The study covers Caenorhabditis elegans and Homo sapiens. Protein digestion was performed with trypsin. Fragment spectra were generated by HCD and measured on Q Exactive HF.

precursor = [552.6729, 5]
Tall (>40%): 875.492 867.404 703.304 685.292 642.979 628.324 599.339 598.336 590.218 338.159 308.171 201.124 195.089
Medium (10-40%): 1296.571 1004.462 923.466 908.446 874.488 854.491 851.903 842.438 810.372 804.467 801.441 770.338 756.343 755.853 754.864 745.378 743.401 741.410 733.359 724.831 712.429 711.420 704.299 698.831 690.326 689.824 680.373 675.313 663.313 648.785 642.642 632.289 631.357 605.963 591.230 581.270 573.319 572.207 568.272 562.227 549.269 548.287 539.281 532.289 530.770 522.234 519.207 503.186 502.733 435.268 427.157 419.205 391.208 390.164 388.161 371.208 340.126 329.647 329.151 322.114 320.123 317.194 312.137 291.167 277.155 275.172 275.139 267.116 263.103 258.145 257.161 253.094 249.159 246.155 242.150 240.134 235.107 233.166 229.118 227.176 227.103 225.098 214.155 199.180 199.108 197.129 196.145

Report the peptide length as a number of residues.
The peptide is 23 residues long.

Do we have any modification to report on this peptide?
Yes. Present: carbamidomethylation on C20.

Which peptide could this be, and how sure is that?
YSHDSIIQIGHLVYEHGFDC(+57.02)LQK (prob. 0.99)

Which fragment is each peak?
- y2, 275.172
- y4, 548.287
- y5, 663.313
- y6, 810.372
- y7, 867.404
- y8, 1004.462
- y8^2, 502.733
- y10, 1296.571
- y10^2, 648.785
- y12^2, 754.864
- y13^3, 549.269
- y14^2, 851.903
- y14^3, 568.272
- y15^2, 908.446
- y15^3, 605.963
- b3, 388.161
- b4, 503.186
- b5, 590.218
- b6, 703.304
- y2-18, 257.161
- y2-17, 258.145
- b5-18, 572.207
- b6-18, 685.292
- a5, 562.227
- a6, 675.313
- int. IGH, 308.171
- int. GFD, 320.123
- int. SHD-18, 322.114
- int. SHD, 340.126
- int. SHDS, 427.157

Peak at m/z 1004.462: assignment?
For m/z 1004.462, the assignment is y8: the last 8 residues (HGFDCLQK), charge 1+.